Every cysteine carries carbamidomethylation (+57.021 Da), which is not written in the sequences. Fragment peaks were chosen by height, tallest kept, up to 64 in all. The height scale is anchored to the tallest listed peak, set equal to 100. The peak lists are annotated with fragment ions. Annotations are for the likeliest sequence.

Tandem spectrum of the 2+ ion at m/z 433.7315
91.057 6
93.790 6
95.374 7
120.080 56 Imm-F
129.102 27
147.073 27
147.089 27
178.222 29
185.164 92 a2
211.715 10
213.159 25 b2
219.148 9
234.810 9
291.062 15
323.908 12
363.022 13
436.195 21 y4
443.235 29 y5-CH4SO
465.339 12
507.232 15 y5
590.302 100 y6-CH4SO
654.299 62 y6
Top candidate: LVFAM(+15.99)GGR (probable)
Elemental formula: C38H63N11O10S
Organism: Mycolicibacterium smegmatis
Observed mass: 865.448 Da

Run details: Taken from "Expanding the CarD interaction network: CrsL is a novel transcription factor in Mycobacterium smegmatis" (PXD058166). The origin of the sample is Mycolicibacterium smegmatis. Anti-FLAG M2 resin immunoprecipitation from lysates, elution with 3x FLAG peptide, tryptic digestion; nanoLC on Acclaim PepMap100 50 cm column coupled to Orbitrap Fusion Lumos, label-free. The sample: material: cells; genotype: CarD-FLAG; treatment: anhydrotetracycline induction; dose: 1 ng/mL anhydrotetracycline; time: stationary phase (24 h); medium: Middlebrook 7H9 with 0.2% glycerol and 0.05% Tween 80; extract: anti-FLAG immunoprecipitation eluate. Digestion protease: trypsin. Recorded with HCD fragmentation (instrument: Orbitrap Fusion Lumos).